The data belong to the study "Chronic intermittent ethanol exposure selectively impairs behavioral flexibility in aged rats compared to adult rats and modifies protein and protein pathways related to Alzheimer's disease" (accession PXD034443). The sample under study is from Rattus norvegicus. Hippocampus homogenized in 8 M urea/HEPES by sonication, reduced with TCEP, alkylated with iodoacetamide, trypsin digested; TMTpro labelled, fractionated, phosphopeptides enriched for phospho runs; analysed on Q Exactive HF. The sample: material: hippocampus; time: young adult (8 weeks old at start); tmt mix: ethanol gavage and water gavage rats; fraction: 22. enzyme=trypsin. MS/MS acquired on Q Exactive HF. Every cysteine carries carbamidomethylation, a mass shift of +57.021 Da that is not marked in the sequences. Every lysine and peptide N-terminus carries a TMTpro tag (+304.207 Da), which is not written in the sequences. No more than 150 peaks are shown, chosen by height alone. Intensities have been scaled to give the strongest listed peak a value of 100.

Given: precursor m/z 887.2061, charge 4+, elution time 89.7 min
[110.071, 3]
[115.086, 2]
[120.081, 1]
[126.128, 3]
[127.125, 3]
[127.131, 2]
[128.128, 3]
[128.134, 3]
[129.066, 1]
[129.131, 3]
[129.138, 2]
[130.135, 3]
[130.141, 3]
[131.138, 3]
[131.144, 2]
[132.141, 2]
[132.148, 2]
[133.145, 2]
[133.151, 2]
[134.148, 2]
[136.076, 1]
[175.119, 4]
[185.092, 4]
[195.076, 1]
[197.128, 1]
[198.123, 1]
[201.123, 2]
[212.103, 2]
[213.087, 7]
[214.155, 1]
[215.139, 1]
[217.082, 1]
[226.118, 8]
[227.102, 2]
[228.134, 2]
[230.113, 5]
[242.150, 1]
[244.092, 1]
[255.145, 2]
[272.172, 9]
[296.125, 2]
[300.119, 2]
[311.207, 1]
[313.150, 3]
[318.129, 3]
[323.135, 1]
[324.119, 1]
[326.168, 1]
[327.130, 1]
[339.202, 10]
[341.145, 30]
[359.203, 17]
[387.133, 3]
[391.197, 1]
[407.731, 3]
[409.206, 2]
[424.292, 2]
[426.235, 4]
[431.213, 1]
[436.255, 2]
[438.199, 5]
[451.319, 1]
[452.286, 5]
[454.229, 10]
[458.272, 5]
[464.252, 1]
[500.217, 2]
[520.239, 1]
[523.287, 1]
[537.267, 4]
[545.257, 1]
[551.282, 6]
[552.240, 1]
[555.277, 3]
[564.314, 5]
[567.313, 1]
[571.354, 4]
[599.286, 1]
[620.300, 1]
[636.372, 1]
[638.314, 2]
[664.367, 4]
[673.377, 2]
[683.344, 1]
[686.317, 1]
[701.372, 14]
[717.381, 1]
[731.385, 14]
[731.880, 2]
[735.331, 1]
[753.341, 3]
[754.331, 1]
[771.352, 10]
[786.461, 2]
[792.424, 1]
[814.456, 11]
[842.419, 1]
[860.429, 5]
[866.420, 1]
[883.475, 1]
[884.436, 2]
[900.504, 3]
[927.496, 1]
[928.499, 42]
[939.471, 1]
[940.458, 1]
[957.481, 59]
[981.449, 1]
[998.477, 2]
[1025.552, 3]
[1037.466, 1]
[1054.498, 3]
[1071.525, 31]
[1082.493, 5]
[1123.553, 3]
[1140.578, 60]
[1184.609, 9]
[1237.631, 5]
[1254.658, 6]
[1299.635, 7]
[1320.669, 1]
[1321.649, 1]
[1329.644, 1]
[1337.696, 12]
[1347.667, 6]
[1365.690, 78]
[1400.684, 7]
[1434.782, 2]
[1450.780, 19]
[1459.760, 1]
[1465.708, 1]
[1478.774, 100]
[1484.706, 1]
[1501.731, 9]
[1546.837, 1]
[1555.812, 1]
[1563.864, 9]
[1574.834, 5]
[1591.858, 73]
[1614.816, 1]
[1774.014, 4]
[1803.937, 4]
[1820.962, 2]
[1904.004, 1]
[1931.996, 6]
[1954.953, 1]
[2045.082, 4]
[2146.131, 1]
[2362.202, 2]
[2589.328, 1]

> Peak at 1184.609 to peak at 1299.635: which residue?
The interval measures 115.026 and matches aspartate (D), residue mass 115.027.

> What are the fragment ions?
| m/z | ion |
|---|---|
| 110.071 | H immonium |
| 126.128 | tag reporter |
| 127.125 | tag reporter |
| 127.131 | tag reporter |
| 128.128 | tag reporter |
| 128.134 | tag reporter |
| 129.131 | tag reporter |
| 129.138 | tag reporter |
| 130.135 | tag reporter |
| 130.141 | tag reporter |
| 131.138 | tag reporter |
| 131.144 | tag reporter |
| 132.141 | tag reporter |
| 132.148 | tag reporter |
| 133.145 | tag reporter |
| 133.151 | tag reporter |
| 134.148 | tag reporter |
| 175.119 | y1 |
| 185.092 | int SP |
| 197.128 | int IT-18 |
| 198.123 | int PQ-28 |
| 212.103 | int NP |
| 213.087 | int PD |
| 214.155 | int QL-28 |
| 215.139 | int IT |
| 217.082 | int TD |
| 226.118 | int PQ |
| 227.102 | int PE |
| 228.134 | int LN |
| 242.150 | int QL |
| 244.092 | int DQ |
| 255.145 | y2-17 |
| 272.172 | y2 |
| 300.119 | int TTD-18 |
| 318.129 | int TTD |
| 327.130 | int NPD |
| 339.202 | int PQL |
| 341.145 | int DPQ |
| 359.203 | y3 |
| 387.133 | int PEC |
| 407.731 | b4^2+ |
| 431.213 | int ITTD |
| 436.255 | b1 |
| 438.199 | int PDPQ |
| 452.286 | int PQLI |
| 454.229 | int DPQL |
| 458.272 | y4 |
| 500.217 | int PECL |
| 551.282 | int PDPQL |
| 555.277 | int PDQIT |
| 564.314 | b2 |
| 571.354 | y5 |
| 599.286 | int PECLV |
| 664.367 | int PDPQLI |
| 673.377 | a3 |
| 683.344 | b9^2+ |
| 686.317 | int PECLVS |
| 701.372 | b3 |
| 731.385 | y6 |
| 786.461 | a4 |
| 814.456 | b4 |
| 842.419 | y7-18 |
| 860.429 | y7 |
| 900.504 | a5 |
| 928.499 | b5 |
| 939.471 | y8-18 |
| 940.458 | y8-17 |
| 957.481 | y8 |
| 1025.552 | b6 |
| 1054.498 | y9-17 |
| 1071.525 | y9 |
| 1123.553 | b7-17 |
| 1140.578 | b7 |
| 1184.609 | y10 |
| 1237.631 | b8 |
| 1299.635 | y11 |
| 1337.696 | a9 |
| 1347.667 | b9-18 |
| 1365.690 | b9 |
| 1400.684 | y12 |
| 1450.780 | a10 |
| 1478.774 | b10 |
| 1484.706 | y13-17 |
| 1501.731 | y13 |
| 1563.864 | a11 |
| 1574.834 | b11-17 |
| 1591.858 | b11 |
| 1614.816 | y14 |
| 1803.937 | b13 |
| 1904.004 | a14 |
| 1931.996 | b14 |
| 1954.953 | y17 |
| 2045.082 | b15 |
| 2146.131 | b16 |
| 2362.202 | b18 |
| 2589.328 | b20 |

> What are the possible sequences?
MQHLNPDPQLIPDQITTDINPECLVSPR (high)

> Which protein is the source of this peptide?
FERM domain containing kindlin 2 (Fermt2, A0A8I6G699), residues 745 to 772.

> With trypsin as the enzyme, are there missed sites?
None.

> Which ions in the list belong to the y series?
y1, y2, y3, y4, y5, y6, y7, y8, y9, y10, y11, y12, y13, y14 and y17.